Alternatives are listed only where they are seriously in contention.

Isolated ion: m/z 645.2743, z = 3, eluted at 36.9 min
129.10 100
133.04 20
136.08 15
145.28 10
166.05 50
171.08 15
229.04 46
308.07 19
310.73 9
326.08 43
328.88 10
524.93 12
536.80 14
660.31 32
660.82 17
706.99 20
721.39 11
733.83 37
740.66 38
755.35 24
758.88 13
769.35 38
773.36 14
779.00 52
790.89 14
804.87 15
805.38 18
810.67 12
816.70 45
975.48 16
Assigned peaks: 166.05 -> y1, 326.08 -> y2, 660.31 -> b11++, 733.83 -> b12++, 769.35 -> b13++, 804.87 -> b14++, 308.07 -> y2-H2O, 133.04 -> immonium C(cam), 136.08 -> immonium Y
Best candidate: KLAEQAERYDDM(ox)AAC(cam)M(ox)
Confidence: 90%
Error: -0.3 ppm
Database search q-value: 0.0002
Protein match: 14-3-3 protein zeta/delta (YWHAZ, P63104)
Protein positions: 11-26
Neutral mass: 1932.801 Da

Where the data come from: The biological material was derived from Homo sapiens. Enzyme: Lys-N. Precursors were fragmented using HCD; instrument: Orbitrap Eclipse.